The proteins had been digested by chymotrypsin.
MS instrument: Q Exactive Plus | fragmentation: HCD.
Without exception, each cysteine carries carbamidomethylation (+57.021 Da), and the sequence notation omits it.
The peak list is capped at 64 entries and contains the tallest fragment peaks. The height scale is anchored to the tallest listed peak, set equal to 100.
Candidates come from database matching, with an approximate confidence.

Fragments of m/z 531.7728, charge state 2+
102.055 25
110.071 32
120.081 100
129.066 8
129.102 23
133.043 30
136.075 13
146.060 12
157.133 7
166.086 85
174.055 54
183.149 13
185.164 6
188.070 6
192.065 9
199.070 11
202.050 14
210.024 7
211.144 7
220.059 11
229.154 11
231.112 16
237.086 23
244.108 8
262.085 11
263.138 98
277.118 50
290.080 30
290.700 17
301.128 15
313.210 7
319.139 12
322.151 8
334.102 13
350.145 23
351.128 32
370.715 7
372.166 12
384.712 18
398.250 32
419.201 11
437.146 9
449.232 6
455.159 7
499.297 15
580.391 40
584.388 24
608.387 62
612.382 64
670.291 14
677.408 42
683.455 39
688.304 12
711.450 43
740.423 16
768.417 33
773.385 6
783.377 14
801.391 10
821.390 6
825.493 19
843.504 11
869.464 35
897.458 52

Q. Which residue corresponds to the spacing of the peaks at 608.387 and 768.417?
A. Observed 160.030, residue mass 160.031, matched to cysteine (C) with carbamidomethylation.

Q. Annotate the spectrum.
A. y1 (166.086) | y3 (455.159) | y6 (821.390) | b2 (129.066) | b4 (398.250) | b6 (608.387) | b7 (768.417) | b7^2+ (384.712) | b8 (897.458) | b8^2+ (449.232) | y2-H2O (277.118) | y3-H2O (437.146) | a6 (580.391) | a7 (740.423) | a8 (869.464) | E immonium (102.055) | F immonium (120.081) | C(cam) immonium (133.043)

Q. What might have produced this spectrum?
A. AGLRPICEF
Confidence in the match: very high
Also possible: none in contention

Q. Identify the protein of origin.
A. Pyruvate dehydrogenase E1 component subunit beta, mitochondrial (PDHB, P11177), residues 102 to 110.

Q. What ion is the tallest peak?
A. The ion F immonium accounts for m/z 120.081: the immonium ion of phenylalanine.

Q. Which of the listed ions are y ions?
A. y1, y3 and y6.

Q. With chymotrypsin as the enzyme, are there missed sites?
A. Number missed: 1, directly after L3.